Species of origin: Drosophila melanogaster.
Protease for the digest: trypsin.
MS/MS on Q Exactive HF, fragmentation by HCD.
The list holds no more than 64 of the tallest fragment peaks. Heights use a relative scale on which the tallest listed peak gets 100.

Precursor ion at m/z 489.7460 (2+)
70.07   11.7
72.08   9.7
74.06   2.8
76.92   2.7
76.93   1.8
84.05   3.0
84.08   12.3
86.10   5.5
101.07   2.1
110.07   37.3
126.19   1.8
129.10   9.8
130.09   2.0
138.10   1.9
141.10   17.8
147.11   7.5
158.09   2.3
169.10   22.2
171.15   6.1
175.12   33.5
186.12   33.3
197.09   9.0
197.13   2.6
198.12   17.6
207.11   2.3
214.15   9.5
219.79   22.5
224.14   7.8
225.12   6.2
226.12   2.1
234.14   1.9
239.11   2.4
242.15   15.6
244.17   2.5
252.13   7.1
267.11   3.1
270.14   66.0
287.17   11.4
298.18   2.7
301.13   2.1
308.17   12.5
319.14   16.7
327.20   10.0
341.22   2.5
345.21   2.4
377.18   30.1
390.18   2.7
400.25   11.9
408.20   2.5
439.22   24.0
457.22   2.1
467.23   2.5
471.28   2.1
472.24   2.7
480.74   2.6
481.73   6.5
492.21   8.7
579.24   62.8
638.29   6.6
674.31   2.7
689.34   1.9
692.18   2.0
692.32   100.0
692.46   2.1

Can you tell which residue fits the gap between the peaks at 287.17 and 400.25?
A residue mass of 113.08, that of leucine or isoleucine (L/I), matches the observed gap of 113.08.

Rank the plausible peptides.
{"TK(cam)ISDSDR": "90%"}

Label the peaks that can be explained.
- y1, 175.12
- y3, 377.18
- y4, 492.21
- y5, 579.24
- y6, 692.32
- y7++, 439.22
- b2, 287.17
- b3, 400.25
- y1-NH3, 158.09
- y6-H2O, 674.31
- b2-NH3, 270.14
- a1, 74.06
- precursor-H2O++, 480.74
- imm L/I, 86.10

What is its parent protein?
Heat shock 70 kDa protein cognate 4 (Hsc70-4, P11147), residues 560 to 567.

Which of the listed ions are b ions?
b2 and b3.

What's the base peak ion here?
The peak at m/z 692.32 belongs to y6, i.e. the last 6 residues (ISDSDR), charge 1+.